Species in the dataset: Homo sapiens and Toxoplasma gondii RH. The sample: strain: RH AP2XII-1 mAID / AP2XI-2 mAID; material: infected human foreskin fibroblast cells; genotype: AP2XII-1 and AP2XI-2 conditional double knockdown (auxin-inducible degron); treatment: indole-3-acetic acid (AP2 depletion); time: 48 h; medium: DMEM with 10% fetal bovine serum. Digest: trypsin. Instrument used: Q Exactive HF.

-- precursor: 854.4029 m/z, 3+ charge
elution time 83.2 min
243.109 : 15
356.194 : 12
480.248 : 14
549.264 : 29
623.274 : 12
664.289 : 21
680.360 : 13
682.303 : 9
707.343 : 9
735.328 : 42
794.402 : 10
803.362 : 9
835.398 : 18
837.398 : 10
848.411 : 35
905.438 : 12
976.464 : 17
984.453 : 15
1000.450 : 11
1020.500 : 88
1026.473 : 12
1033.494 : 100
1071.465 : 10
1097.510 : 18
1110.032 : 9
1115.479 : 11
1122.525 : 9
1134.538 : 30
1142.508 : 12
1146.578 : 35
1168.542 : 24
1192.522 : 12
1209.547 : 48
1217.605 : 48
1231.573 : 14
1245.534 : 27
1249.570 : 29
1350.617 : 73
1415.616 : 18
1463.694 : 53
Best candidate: MAAASSGSSAHTDAVALGQLADGSETR
Certainty: probable, 90%
Chemical formula: C102H169N33O42S; Theoretical neutral mass: 2560.1824 Da; Precursor mass error: +1.8 ppm; Matched intensity: 40%; Cleavages seen: 9 of 26; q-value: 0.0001; Protein's organism: Toxoplasma gondii; Order not fixed by the main ion series: M1-A14, G23-R27
Interpreted peaks: y5 (549.264) | y6 (664.289) | y7 (735.328) | y8 (848.411) | b20-NH3 2+ (905.438) | y9 (976.464) | b23-H2O 2+ (1026.473) | y10 (1033.494) | y11 (1146.578) | y12 (1217.605) | b14 (1245.534) | b16 (1415.616)